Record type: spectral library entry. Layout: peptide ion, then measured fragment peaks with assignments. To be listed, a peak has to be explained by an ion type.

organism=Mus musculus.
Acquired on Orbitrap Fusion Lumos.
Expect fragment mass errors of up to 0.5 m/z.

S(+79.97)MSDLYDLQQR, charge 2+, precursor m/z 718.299
  136.12 (1000) [immonium Y]
  157.04 (122) [y1-H2O]
  175.14 (285) [y1]
  201.09 (230) [b2-H3PO4]
  271.13 (98) [a2]
  286.15 (160) [y2-NH3]
  288.15 (209) [b3-H3PO4]
  299.15 (90) [b2]
  303.22 (135) [y2]
  403.18 (472) [b4-H3PO4]
  431.25 (201) [y3]
  516.21 (141) [b5-H3PO4]
  544.27 (459) [y4]
  545.30 (150) [y4 isotope]
  659.35 (434) [y5]
  660.26 (171) [y5 isotope]
  822.44 (647) [y6]
  823.48 (227) [y6 isotope]
  935.48 (348) [y7]
  936.47 (156) [y7 isotope]
  1050.54 (169) [y8]
  1137.48 (143) [y9]
Confidence: high